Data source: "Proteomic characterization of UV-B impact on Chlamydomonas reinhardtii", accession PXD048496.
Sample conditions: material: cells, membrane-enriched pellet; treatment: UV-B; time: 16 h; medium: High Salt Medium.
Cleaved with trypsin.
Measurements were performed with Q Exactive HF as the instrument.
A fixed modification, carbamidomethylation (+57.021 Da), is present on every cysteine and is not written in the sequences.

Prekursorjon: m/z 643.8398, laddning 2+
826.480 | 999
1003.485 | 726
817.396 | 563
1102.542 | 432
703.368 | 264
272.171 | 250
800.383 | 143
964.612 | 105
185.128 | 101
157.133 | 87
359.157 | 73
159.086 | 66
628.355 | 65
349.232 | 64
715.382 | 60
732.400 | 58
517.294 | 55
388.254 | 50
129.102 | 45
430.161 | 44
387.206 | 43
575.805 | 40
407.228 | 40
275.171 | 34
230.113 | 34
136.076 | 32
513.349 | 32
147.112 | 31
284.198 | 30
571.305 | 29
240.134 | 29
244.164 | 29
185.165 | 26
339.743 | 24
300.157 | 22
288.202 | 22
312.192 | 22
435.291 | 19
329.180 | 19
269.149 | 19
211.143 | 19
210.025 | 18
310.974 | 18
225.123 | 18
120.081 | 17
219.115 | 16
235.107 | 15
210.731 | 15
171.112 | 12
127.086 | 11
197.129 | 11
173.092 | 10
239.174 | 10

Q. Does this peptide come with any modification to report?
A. No.

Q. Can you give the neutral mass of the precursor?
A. The m/z less the proton mass (1.00728), all multiplied by 2, is 1285.665 Da.

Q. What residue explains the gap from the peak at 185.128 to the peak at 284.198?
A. Gap 99.070: valine (V), residue mass 99.068.

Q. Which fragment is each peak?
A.
ion	m/z
y(1) +K	147.112
y(3) +GA	275.171
y(4) +L	388.254
y(5) +E	517.294
y(7) +GE	703.368
y(8) +N	817.396
y(9) +W	1003.485
y(10) +V	1102.542
b(2) +AI	185.128
b(3) +V	284.198
y(1)-H2O	129.102
y(8)-NH3	800.383
a(2)	157.133
int LG	171.112
int ELG	300.157

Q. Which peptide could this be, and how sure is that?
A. AIVWNGEELGAK
Probability correct: 0.99

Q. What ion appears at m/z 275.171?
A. The identity of the m/z 275.171 peak is y(3): the last 3 residues (GAK), charge 1+.